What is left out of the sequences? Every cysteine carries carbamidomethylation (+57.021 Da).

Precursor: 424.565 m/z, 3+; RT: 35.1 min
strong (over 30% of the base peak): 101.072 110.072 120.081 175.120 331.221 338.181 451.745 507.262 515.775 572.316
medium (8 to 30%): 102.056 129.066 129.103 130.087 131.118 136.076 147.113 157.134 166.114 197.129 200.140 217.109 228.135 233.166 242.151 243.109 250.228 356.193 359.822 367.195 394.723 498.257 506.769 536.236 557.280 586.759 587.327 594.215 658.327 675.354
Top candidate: GALQNITAGDRR
Match confidence: 99%
Modified residues: none | Formula: C51H90N20O18 | Explained intensity: 68% | Protein match: Plakophilin-3 (PKP3, Q9Y446) | Position in protein: 630-641 | Order taken from the database: G1-A2, T7-D10
Assignments:
* 175.120 = y1
* 331.221 = y2
* 166.114 = y2^2+
* 675.354 = y6
* 338.181 = y6^2+
* 394.723 = y7^2+
* 451.745 = y8^2+
* 515.775 = y9^2+
* 572.316 = y10^2+
* 129.066 = b2
* 242.151 = b3
* 557.280 = y5-NH3
* 658.327 = y6-NH3
* 506.769 = y9-H2O^2+
* 507.262 = y9-NH3^2+
* 101.072 = a2
* 200.140 = internal-NI-CO
* 228.135 = internal-NI
* 243.109 = internal-QN
* 356.193 = internal-LQN

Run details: The sample comes from Homo sapiens. The sample: material: bladder tissue; method: LC-MS/MS, Q Exactive HF. Fragmentation technique: HCD.